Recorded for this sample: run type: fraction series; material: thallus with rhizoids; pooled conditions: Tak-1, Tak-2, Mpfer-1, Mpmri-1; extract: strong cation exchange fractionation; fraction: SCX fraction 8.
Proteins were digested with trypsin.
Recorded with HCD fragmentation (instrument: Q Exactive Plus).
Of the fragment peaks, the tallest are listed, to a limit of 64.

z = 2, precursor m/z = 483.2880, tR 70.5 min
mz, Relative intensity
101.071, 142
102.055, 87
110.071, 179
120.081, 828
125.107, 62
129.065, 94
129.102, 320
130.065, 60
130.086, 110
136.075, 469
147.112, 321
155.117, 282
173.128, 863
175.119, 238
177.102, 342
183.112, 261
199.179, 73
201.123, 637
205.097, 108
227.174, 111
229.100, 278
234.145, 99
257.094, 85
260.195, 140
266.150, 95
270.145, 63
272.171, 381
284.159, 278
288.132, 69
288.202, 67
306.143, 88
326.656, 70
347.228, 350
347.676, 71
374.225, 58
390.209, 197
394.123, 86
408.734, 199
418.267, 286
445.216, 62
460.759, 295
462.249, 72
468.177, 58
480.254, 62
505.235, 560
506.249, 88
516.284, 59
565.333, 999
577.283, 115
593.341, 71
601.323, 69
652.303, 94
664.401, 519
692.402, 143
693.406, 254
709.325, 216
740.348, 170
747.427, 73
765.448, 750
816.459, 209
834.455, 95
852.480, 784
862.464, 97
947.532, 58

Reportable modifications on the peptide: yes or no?
Negative.

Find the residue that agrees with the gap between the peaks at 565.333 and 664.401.
Gap of 99.068 observed, consistent with residue mass 99.068 for valine (V).

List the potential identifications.
LSTVFASLK
Probability: 99%

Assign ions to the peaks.
| m/z | ion |
|---|---|
| 120.081 | imm(F) |
| 129.102 | y1-H2O |
| 130.086 | y1-NH3 |
| 147.112 | y1 |
| 173.128 | a2 |
| 183.112 | b2-H2O |
| 201.123 | b2 |
| 260.195 | y2 |
| 284.159 | b3-H2O |
| 288.132 | internal FAS-H2O |
| 306.143 | internal FAS |
| 347.228 | y3 |
| 374.225 | y7-H2O 2+ |
| 418.267 | y4 |
| 565.333 | y5 |
| 664.401 | y6 |
| 765.448 | y7 |
| 852.480 | y8 |

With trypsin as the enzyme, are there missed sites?
No site was missed.

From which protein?
SM/Sec1-family protein (AXG93_4831s1540, A0A176WAF1), residues 190 to 198; number of other genes with the same peptide: 1.

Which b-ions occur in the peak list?
b2.

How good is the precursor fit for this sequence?
The computed m/z is 483.2869; the error is therefore +2.2 ppm.